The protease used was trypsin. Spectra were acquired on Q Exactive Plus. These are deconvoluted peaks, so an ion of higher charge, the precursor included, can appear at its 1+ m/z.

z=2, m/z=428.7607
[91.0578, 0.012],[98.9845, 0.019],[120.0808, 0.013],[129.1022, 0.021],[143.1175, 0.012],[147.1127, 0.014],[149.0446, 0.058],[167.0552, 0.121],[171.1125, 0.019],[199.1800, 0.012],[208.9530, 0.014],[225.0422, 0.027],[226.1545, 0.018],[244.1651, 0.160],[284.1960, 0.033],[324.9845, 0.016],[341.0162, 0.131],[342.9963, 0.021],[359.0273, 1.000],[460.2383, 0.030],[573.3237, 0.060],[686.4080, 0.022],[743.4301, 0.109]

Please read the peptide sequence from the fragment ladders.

The precursor ion (m/z 428.7607, charge 2+) has a neutral mass of 855.507 Da.

y ions: C-terminus first, starting mass water plus a proton (19.018):
y1 147.1127: +128.0949 = K
y2 244.1651: +97.0524 = P
y4 460.2383: +216.0732 = tentatively D + T, or E + S, order unknown
y5 573.3237: +113.0854 = L/I
y6 686.4080: +113.0843 = L/I
y7 743.4301: +57.0221 = G
Between the last y ion and the whole peptide (MH+): 113.08 = L/I

b ions: N-terminus first, starting mass one proton (1.007):
b2 171.1125: +170.1052 = tentatively A + V, or G + L/I, order unknown
b3 284.1960: +113.0835 = L/I

From these steps alone: LGLL[216.0732]PK. Any L could be I.

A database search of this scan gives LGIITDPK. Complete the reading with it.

TD accounts for the 216.0732 gap (calc. 216.075).
Its calculated mass is 855.507 Da, and the precursor gives 855.507.

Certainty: 99%
Explained peaks:
mz,ion
129.1022,y_1-H2O
143.1175,a_2
147.1127,y_1
171.1125,b_2
226.1545,y_2-H2O
244.1651,y_2
284.1960,b_3
460.2383,y_4
573.3237,y_5
686.4080,y_6
743.4301,y_7